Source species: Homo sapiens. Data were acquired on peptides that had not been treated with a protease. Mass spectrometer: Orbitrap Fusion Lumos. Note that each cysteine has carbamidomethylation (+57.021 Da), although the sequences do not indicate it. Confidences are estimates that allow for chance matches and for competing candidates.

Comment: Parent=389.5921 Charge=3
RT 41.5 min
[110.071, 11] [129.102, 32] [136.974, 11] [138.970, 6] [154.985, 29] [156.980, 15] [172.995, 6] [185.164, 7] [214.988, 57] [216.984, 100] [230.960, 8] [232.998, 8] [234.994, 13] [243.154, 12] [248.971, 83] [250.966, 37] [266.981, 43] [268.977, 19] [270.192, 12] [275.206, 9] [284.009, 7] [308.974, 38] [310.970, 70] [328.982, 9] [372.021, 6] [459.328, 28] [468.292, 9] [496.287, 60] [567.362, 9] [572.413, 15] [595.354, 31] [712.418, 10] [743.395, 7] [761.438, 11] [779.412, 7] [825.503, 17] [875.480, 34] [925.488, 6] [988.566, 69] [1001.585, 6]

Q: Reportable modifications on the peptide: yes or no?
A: Modifications to report: none.

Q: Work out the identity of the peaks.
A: 129.102 y1-H2O; 270.192 b2; 275.206 y2; 459.328 y4; 468.292 a4; 496.287 b4; 567.362 a5; 572.413 y5; 595.354 b5

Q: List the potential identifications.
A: RLPEVIALKK
How sure: 99%

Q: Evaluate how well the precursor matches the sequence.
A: The m/z should be 389.5922 in theory, so the error is -0.2 ppm.